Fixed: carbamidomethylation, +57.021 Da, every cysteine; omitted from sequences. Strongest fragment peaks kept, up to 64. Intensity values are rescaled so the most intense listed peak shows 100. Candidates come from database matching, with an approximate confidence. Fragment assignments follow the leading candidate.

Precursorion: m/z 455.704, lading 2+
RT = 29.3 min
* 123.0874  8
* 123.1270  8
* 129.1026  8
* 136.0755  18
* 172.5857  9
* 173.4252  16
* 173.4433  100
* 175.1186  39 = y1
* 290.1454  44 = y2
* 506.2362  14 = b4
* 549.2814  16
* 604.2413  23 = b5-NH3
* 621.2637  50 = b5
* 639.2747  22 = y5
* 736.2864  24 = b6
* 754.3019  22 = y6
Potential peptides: {"RDSFDDR": "99%"}
Molecular formula: C36H55N13O15 | Calculated monoisotopic mass: 909.3941 Da | Share of listed intensity explained: 56% | Backbone bonds with an ion: 5 of 6 | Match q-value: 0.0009 | Order not shown by the fragments: S3-F4

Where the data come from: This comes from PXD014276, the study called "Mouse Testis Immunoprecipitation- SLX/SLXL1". The sample was obtained from Mus musculus. Recorded for this sample: material: testis lysate; treatment: SLX/SLXL1 antibody immunoprecipitation. Protein cleavage by trypsin. MS2 fragmentation method: HCD.